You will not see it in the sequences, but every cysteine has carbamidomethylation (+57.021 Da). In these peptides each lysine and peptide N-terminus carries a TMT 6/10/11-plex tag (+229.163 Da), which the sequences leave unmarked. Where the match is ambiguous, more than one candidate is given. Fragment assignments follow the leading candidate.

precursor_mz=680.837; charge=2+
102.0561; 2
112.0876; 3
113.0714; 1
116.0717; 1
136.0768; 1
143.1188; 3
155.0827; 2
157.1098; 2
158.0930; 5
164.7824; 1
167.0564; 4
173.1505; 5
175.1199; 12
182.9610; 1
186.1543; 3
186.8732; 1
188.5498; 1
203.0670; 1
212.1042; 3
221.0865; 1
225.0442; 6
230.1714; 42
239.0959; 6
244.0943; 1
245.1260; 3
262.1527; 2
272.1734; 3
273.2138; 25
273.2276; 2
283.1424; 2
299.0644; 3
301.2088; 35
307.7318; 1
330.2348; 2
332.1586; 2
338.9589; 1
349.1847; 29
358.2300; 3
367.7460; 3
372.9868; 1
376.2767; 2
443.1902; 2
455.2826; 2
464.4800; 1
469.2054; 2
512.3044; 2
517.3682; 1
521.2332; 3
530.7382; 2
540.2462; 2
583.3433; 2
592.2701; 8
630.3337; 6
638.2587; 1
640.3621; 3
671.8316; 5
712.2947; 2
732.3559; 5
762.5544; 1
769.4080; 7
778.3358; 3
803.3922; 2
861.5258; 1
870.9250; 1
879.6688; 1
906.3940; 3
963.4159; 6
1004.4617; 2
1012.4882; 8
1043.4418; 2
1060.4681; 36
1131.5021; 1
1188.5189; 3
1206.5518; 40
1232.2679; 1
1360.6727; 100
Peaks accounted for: y1 175.1199, y2 262.1527, y3 349.1847, y5 521.2332, y6 592.2701, y8 778.3358, y10 906.3940, y11 963.4159, y12 1060.4681, y12++ 530.7382, b1 301.2088, b3 455.2826, b4 512.3044, b5 583.3433, b6 640.3621, b7 769.4080, b10 1012.4882, y1-H2O 157.1098, y1-NH3 158.0930, y2-NH3 245.1260, y3-NH3 332.1586, y12-NH3 1043.4418, a1 273.2138, precursor-H2O++ 671.8316, precursor 1360.6727, int. PG 155.0827, int. DS 203.0670, int. PGG 212.1042, int. AGD 244.0943, int. PGGA 283.1424, int. PGGAGE 469.2054, immonium E 102.0561, immonium R-NH3 112.0876, tag ion 230.1714
Proposed sequence: APGGAGEAGDSSR
Probability: 0.99
Molecular formula: C51[13C]4H90N17[15N]O22
Theoretical neutral mass: 1359.6582 Da
Protein match: NAD-glutamate dehydrogenase (gudB, Q0KBX7)
Species: Cupriavidus necator
Precursor neutral mass: 1359.659 Da
Peptide ends: one end was not made by the enzyme

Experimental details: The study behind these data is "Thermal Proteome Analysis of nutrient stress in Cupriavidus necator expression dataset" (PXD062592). The sample originates from Cupriavidus necator H16. Experimental condition: strain: H16; material: cells. The sample was digested using trypsin. Instrument = Q Exactive. Multiply charged fragments may be listed at their singly charged m/z, since the data were charge-deconvoluted.